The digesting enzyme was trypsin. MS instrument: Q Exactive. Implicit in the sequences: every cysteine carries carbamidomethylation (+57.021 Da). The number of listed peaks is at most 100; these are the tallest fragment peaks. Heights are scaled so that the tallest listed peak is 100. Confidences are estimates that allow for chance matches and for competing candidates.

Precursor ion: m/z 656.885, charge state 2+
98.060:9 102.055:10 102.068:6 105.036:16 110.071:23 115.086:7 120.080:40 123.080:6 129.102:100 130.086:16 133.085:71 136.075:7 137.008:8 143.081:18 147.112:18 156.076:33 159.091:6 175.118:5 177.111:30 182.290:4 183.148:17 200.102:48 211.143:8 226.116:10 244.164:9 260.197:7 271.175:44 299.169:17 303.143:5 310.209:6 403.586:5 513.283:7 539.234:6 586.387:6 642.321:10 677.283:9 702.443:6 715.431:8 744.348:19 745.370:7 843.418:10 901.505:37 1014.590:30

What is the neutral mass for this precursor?
A neutral mass of 1311.755 Da follows from (m/z − 1.00728) × 2.

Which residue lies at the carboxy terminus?
Lysine (K)

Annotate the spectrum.
* 129.102 = y(1)-H2O+
* 200.102 = b(3)+
* 271.175 = a(4)+
* 901.505 = y(7)+
* 1014.590 = y(8)+
* 147.112 = y(1)+
* 143.081 = b(2)+
* 299.169 = b(4)+
* 130.086 = y(1)-NH3+
* 102.055 = Imm-E
* 715.431 = y(6)+
* 260.197 = y(2)+
* 115.086 = a(2)+
* 159.091 = Imm-W
* 586.387 = y(5)+

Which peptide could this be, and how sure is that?
AAGVIWENVLLK [almost certain]

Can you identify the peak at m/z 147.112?
The peak at m/z 147.112 belongs to y(1)+, i.e. the last residue (K), charge 1+.

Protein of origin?
PALM2-AKAP2 protein isoform 1 (PALM2-AKAP2, H9FUN9, Macaca mulatta), residues 164 to 175 (shared; other genes: 1).

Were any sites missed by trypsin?
No missed sites.